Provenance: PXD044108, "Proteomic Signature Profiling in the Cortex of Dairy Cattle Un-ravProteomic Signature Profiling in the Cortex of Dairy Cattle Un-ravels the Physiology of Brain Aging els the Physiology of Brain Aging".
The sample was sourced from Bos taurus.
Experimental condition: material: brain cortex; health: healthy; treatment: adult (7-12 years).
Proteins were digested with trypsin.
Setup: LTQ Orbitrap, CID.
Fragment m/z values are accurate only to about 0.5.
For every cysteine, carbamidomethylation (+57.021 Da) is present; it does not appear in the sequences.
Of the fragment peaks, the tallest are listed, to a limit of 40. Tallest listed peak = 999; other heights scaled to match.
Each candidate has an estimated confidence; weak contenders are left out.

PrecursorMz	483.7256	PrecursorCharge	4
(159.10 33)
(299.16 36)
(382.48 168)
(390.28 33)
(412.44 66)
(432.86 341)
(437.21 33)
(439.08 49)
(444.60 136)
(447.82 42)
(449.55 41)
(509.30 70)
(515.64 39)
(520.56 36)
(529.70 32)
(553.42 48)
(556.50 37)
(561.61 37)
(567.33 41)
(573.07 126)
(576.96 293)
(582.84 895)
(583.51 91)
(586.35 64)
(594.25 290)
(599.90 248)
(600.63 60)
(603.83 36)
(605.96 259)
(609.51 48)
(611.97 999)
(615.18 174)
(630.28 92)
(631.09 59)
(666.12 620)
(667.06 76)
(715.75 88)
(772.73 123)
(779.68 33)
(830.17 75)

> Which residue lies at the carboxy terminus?
That is histidine (H).

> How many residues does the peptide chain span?
18 residues.

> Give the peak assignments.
{"y7++": 390.28, "y8++": 447.82, "y10++": 573.07, "y10+++": 382.48, "y11++": 630.28, "y12++": 666.12, "y12+++": 444.60, "y13++": 715.75, "y14++": 772.73, "y16+++": 582.84, "y17+++": 611.97, "a2": 159.10}

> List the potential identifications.
VSSDNVADLHDKYSGSTH
Match confidence: near certain